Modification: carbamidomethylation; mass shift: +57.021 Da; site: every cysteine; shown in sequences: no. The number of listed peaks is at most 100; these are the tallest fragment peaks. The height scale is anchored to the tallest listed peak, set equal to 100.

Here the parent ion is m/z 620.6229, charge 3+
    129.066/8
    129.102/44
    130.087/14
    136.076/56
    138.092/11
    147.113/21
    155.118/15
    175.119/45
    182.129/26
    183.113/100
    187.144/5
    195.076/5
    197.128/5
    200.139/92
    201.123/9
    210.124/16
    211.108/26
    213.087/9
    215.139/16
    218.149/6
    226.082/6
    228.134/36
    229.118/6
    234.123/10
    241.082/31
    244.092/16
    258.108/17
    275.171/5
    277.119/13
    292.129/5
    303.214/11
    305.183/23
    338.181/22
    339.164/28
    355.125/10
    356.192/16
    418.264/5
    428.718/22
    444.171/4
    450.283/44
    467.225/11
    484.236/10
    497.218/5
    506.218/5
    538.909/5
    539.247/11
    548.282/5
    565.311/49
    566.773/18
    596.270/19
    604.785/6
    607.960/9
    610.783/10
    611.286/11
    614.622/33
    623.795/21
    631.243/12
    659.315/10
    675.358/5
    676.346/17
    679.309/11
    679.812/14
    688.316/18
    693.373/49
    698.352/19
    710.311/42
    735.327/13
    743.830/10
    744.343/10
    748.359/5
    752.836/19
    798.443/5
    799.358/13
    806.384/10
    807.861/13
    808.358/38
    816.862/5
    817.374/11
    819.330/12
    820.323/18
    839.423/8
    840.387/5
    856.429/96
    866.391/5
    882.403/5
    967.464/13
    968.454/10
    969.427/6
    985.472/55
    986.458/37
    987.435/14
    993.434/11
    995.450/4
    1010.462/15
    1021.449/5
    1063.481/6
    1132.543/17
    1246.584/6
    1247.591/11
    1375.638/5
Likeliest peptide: QVQEENFEYQDFKR
Reliability: almost certain, 99%
PTMs: none
Error: -0.9 ppm
Intensity explained: 60%
Backbone bonds with an ion: 12 of 13
Source protein: Kinesin-like protein KIF14 (KIF14, Q15058)
Protein positions: 1482-1495
Taxon: Homo sapiens
Matched peaks:
856.429 → y6
200.139 → a2
136.076 → Y immonium
985.472 → y7
693.373 → y5
565.311 → y4
175.119 → y1
450.283 → y3
710.311 → b6-H2O
808.358 → y12-NH3^2
228.134 → b2
614.622 → p-H2O^3
339.164 → b3-NH3
211.108 → b2-NH3
338.181 → b3-H2O
428.718 → y6^2
623.795 → y9^2
752.836 → y11^2
596.270 → b5-H2O
688.316 → y10^2
566.773 → y8^2
1132.543 → y8
676.346 → y5-NH3
258.108 → int QE
210.124 → b2-H2O
356.192 → b3
244.092 → int EN
679.812 → y10-H2O^2 iso1
967.464 → y7-H2O
277.119 → int FE
807.861 → y12-H2O^2
679.309 → y10-H2O^2
303.214 → y2
467.225 → b4-H2O
743.830 → y11-H2O^2
968.454 → y7-NH3
484.236 → y7-H2O^2
226.082 → int EN-H2O
1246.584 → y9
548.282 → y4-NH3
292.129 → int YQ
816.862 → y12^2
1375.638 → y10
675.358 → y5-H2O

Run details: Sampled organism(s): Homo sapiens. Proteins were cut into peptides with trypsin. Fragmentation by HCD.